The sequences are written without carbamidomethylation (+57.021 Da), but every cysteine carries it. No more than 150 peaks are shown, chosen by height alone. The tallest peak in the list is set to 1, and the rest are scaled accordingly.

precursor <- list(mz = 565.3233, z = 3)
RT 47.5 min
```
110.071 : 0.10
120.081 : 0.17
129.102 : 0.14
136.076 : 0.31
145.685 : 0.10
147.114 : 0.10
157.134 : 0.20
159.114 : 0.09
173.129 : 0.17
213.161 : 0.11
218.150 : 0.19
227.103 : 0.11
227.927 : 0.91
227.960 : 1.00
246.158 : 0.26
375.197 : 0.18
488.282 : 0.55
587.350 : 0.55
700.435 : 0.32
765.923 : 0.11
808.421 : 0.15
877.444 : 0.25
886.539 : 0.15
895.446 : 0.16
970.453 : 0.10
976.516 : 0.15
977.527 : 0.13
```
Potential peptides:
  LLSEHDLSVLVLEAR | confident
PTMs: none; Calculated monoisotopic mass: 1692.9410 Da; Bond coverage: 7 of 14; Precursor neutral mass: 1692.948 Da; Stretches of unproven order: L1-L7, A14-R15
Fragment annotation: y4 at 488.28 | y5 at 587.35 | y6 at 700.44 | y2 at 246.16 | b8-H2O at 877.44 | y3 at 375.20 | b8 at 895.45 | b9-H2O at 976.52 | y8 at 886.54 | b7 at 808.42 | b9-H2O M+1 at 977.53 | internal VL at 213.16 | immonium H at 110.07

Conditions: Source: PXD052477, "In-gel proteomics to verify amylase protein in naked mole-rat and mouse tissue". The study's record names Mus musculus and Heterocephalus glaber. The sample: extract: in-gel tryptic digest. Peptides were produced with trypsin as the protease. MS/MS on Orbitrap Exploris 480, fragmentation by HCD.